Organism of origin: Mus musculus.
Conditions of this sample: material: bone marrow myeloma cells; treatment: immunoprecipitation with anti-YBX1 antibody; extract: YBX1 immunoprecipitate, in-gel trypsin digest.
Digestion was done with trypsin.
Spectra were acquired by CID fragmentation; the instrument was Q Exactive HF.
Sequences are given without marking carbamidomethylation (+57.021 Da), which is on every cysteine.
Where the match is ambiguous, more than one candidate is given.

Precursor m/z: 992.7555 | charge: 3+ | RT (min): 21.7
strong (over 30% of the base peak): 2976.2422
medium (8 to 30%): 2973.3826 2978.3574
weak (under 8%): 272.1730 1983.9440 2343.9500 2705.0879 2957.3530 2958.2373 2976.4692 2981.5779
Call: PVSHPDPEPVSDNEDDSYDEEVHDPR
Confidence in the match: 0.60
Other contenders: something unlisted (prob. 0.40)
Neutral mass: 2975.245 Da
Fragment ions:
272.1730 → y2
2343.9500 → y20
2705.0879 → b24
2976.2422 → precursor